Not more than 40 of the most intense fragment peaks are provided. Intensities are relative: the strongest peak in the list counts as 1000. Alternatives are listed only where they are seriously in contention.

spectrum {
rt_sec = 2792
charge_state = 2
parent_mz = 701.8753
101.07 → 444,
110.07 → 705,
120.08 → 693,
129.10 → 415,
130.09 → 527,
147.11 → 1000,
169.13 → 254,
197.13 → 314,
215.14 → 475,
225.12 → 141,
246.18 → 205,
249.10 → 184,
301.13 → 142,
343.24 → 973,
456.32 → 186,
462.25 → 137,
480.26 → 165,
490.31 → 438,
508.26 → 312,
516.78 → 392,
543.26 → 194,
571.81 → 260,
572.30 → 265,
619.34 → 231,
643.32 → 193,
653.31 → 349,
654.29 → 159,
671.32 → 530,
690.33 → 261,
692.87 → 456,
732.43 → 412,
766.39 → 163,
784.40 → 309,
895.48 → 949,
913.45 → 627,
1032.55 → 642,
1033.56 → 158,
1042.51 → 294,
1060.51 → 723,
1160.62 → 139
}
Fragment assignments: 147.11 y1 | 246.18 y2 | 343.24 y3 | 619.34 y5 | 732.43 y6 | 1032.55 y8 | 516.78 y8 2+ | 1160.62 y9 | 508.26 b4 | 671.32 b5 | 784.40 b6 | 913.45 b7 | 1060.51 b8 | 129.10 y1-H2O | 130.09 y1-NH3 | 571.81 y9-H2O 2+ | 572.30 y9-NH3 2+ | 225.12 b2-H2O | 653.31 b5-H2O | 654.29 b5-NH3 | 766.39 b6-H2O | 1042.51 b8-H2O | 215.14 a2 | 480.26 a4 | 643.32 a5 | 692.87 precursor-H2O 2+ | 169.13 int. PV-CO | 197.13 int. PV | 301.13 int. HY | 543.26 int. HYIE | 101.07 imm. Q | 110.07 imm. H | 120.08 imm. F
Sequence: ELQHYIEFPVK
Chance of being right: 0.99
PTMs: none
Monoisotopic mass: 1401.7293 Da
Error: +4.8 ppm
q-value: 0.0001
From protein: Glycerol-3-phosphate dehydrogenase, mitochondrial (GUT2, P32191)
Residues: 397-407
Protein's organism: Saccharomyces cerevisiae

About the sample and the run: The sample originates from Saccharomyces cerevisiae. Sample conditions: material: mitochondria; genotype: wild type; method: Orbitrap Exploris 480, DDA positive mode. Proteins were subjected to digestion with trypsin. Fragmentation = HCD.